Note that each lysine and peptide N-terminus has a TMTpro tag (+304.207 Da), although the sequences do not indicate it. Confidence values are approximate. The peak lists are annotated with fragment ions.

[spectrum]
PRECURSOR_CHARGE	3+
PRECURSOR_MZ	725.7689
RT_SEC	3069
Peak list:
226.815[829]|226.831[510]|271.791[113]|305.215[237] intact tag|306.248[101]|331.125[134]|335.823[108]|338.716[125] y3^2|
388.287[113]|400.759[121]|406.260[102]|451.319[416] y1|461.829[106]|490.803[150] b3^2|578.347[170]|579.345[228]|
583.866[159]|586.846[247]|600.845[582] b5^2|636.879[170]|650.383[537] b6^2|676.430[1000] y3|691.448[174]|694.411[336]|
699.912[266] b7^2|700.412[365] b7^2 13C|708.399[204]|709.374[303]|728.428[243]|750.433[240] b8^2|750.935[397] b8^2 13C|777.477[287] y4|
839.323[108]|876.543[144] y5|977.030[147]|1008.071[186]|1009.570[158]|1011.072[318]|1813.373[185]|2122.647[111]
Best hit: KNEGYVVTPQK (99%)
Mods: only the fixed ones; Elemental formula: C80[13C]21H166N18[15N]6O27; Calculated monoisotopic mass: 2174.2881 Da; Mass error: -1.5 ppm; Backbone bonds with an ion: 6 of 10; Protein: Lon protease (lon, Q6MH16); Protein positions: 593-603; Organism: Bdellovibrio bacteriovorus; Residues the ladder does not order: K1-E3, G4-Y5, P9-Q10

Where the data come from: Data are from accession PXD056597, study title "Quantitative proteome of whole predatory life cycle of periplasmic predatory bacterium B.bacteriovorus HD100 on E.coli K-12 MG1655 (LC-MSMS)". Biological source: Bdellovibrio bacteriovorus HD100. The sample: strain: HD100 and K-12 MG1655; material: cell pellet; genotype: wild type; medium: Ca/HEPES buffer. The proteins had been digested by trypsin. The instrument in this experiment was Orbitrap Fusion Lumos.